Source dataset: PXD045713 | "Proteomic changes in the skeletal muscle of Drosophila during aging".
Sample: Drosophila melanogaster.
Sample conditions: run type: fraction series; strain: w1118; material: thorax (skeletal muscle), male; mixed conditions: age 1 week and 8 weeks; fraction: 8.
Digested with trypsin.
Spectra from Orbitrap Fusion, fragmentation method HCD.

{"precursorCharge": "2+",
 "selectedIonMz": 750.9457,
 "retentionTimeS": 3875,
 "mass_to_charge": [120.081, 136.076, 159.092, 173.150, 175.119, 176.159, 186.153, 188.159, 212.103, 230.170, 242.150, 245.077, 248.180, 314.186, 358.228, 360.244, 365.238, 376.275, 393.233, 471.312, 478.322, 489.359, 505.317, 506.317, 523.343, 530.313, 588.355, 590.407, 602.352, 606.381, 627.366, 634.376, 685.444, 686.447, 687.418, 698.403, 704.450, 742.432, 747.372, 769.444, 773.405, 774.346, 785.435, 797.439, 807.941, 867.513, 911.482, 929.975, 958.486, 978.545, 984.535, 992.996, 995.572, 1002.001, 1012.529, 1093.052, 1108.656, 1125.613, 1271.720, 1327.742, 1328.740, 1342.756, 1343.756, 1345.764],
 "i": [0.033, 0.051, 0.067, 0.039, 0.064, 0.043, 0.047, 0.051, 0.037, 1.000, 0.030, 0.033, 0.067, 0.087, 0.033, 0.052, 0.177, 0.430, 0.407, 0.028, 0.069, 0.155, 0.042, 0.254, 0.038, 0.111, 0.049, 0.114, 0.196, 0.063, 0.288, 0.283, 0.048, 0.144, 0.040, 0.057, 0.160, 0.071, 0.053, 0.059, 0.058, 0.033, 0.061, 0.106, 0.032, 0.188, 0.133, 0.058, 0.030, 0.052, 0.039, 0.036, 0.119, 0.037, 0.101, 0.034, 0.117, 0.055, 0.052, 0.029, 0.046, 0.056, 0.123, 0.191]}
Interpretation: [TMT6plex]-YLQYNTLK[TMT6plex], secure, 99%
Theoretical neutral mass: 1499.8754 Da
Precursor mass error: +1.0 ppm
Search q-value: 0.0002
Peak assignments: 136.076 (imm. Y), 230.170 (intact tag), 242.150 (internal-LQ), 365.238 (a1), 376.275 (y1), 393.233 (b1), 478.322 (a2), 489.359 (y2), 506.317 (b2), 590.407 (y3), 606.381 (a3), 634.376 (b3), 687.418 (y4-NH3), 704.450 (y4), 742.432 (prec-NH3^2), 769.444 (a4), 797.439 (b4), 867.513 (y5), 911.482 (b5), 978.545 (y6-NH3), 984.535 (a6), 995.572 (y6), 1012.529 (b6), 1108.656 (y7), 1125.613 (b7)